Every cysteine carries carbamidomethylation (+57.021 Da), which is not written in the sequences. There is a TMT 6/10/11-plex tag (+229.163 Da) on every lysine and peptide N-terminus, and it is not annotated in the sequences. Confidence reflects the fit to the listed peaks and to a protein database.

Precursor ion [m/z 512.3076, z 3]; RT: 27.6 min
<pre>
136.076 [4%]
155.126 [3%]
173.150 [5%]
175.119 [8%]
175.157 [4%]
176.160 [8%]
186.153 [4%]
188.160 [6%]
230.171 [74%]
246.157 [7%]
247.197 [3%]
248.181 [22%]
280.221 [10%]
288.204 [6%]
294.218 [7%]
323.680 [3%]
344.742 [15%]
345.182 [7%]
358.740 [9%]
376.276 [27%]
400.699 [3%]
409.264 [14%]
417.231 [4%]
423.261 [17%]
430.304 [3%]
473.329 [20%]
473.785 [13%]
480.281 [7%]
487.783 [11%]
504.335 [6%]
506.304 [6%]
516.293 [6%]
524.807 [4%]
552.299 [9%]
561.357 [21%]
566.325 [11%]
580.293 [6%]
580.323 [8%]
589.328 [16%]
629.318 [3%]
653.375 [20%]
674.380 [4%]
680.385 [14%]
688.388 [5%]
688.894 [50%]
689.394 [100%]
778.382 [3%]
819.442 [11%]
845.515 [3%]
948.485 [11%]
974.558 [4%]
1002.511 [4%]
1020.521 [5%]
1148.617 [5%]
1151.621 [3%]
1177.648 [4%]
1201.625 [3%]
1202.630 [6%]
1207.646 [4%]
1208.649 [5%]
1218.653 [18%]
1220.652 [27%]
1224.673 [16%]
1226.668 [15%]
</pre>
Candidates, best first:
1. KEEEGQK	99%
PTMs: only the fixed ones | Molecular formula: C58[13C]12H118N13[15N]3O21 | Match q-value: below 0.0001 | Stretches of unproven order: none
Peak labels:
- 230.171: cleaved tag
- 294.218: b(1) 2+
- 358.740: b(2) 2+
- 376.276: y(1)
- 423.261: b(3) 2+
- 487.783: b(4) 2+
- 504.335: y(2)
- 506.304: parent-H2O 3+
- 516.293: b(5) 2+
- 561.357: y(3)
- 580.323: b(6) 2+
- 819.442: y(5)
- 845.515: b(3)
- 948.485: y(6)
- 974.558: b(4)

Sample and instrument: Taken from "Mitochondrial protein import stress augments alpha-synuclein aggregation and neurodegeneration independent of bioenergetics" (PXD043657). Species of origin: Mus musculus. Sample details: material: spinal cord, Triton X-100 insoluble fraction; extract: 0.5% Triton X-100 insoluble fraction. The protease used was trypsin. The spectra were recorded on Orbitrap Fusion Lumos.